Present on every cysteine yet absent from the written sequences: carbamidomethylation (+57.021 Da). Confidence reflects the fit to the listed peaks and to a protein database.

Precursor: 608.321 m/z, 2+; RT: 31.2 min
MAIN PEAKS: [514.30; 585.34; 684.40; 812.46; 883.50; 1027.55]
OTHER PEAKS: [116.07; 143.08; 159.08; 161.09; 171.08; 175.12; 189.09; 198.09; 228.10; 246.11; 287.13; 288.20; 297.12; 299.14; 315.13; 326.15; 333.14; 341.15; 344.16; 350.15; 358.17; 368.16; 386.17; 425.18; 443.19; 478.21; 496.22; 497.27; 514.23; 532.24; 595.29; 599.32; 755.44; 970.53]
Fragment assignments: 175.12 y1, 288.20 y2, 514.30 y4, 585.34 y5, 684.40 y6, 755.44 y7, 812.46 y8, 883.50 y9, 970.53 y10, 1027.55 y11, 189.09 b2, 246.11 b3, 333.14 b4, 532.24 b7, 497.27 y4-NH3, 171.08 b2-H2O, 228.10 b3-H2O, 315.13 b4-H2O, 386.17 b5-H2O, 443.19 b6-H2O, 514.23 b7-H2O, 161.09 a2, 599.32 precursor-H2O²⁺, 159.08 internal TG, 287.13 internal SAGA
Proposed peptide: STGSAGAVAPELR
Match probability: 0.99
PTMs: none; Calculated mass: 1214.6255 Da; Backbone bonds with an ion: 10 of 12; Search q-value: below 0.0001; Protein match: Lectin family protein (TGME49_258950, S8F149); Neutral mass: 1214.627 Da; Residues whose order the peaks leave open: S1-T2, P10-E11

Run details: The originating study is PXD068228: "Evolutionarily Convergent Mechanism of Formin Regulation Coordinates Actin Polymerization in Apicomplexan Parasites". Sample from Toxoplasma gondii ME49. The digest was prepared with trypsin. Data were collected on Orbitrap Eclipse.